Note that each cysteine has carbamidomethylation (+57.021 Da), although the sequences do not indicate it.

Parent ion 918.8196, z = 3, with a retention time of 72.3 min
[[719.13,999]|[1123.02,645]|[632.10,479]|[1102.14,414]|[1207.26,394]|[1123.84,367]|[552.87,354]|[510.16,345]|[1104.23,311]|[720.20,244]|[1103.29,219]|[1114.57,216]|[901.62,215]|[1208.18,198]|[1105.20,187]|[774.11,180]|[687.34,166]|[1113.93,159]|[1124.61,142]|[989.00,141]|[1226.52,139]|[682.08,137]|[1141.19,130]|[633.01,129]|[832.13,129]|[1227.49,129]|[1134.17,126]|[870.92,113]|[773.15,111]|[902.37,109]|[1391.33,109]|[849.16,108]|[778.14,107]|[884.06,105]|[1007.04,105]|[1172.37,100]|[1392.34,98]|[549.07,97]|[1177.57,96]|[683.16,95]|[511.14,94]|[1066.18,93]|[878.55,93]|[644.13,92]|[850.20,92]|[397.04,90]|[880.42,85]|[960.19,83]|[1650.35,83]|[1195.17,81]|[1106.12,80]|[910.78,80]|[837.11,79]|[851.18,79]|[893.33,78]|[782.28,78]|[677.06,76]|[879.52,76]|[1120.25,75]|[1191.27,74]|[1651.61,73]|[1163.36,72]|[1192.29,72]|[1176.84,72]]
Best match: LIIAVPNDNLQSIGSDPSAATQFVQR (confidence 90%)
Calculated mass: 2753.4348 Da
Intensity explained: 20%
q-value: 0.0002
Order not fixed by the main ion series: L1-V5, P6-D8, N9-Q11, S12-D16, P17-A20, T21-Q22, Q25-R26
Fragment ions: 510.16 [b5], 511.14 [b5 13C], 549.07 [y4], 552.87 [y10++], 782.28 [y15++], 960.19 [y18++], 989.00 [b20++], 1123.02 [y21++], 1177.57 [b23++], 1226.52 [b24++]

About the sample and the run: Proteins were proteolysed with trypsin. Fragmented using CID. Fragments were measured at unit resolution, so match them within 0.5 m/z.